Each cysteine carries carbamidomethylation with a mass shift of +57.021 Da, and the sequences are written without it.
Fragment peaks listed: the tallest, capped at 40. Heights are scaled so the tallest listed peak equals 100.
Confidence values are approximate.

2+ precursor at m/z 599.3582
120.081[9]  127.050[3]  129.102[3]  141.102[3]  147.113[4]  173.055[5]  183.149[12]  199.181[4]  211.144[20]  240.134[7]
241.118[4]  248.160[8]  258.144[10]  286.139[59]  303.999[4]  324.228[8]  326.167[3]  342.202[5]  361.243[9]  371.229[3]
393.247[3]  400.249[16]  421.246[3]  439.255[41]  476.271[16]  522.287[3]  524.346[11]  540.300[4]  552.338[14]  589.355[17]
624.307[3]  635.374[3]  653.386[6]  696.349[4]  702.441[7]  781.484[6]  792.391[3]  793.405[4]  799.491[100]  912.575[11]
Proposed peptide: GDILPLIDLTK
Certainty: 99%
Could also be: none
Mods: none
Elemental formula: C55H96N12O17
Calculated monoisotopic mass: 1196.7016 Da
Error: +0.2 ppm
Matched intensity: 82%
Organism: Helicobacter cinaedi
Precursor neutral mass: 1196.702 Da
Order not fixed by the main ion series: G1-D2
Assignments:
ion	m/z
y(1)	147.113
y(2)	248.160
y(3)	361.243
y(4)	476.271
y(5)	589.355
y(6)	702.441
y(7)	799.491
y(7)(2+)	400.249
y(8)	912.575
b(2)	173.055
b(3)	286.139
y(1)-H2O	129.102
y(7)-H2O	781.484
a(3)	258.144
int(LP-CO)	183.149
int(LP)	211.144
int(ILP)	324.228
int(DIL)	342.202
int(DILP)	439.255
int(PLIDL)	552.338
int(PLIDLT)	653.386

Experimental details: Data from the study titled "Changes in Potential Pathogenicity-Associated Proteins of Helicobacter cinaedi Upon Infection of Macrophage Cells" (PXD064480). Sample source (organism): Helicobacter cinaedi CCUG 18818 = ATCC BAA-847. Conditions of this sample: strain: ATCC BAA-847. Proteins were cut into peptides with trypsin. The mass spectrometer was Q Exactive HF.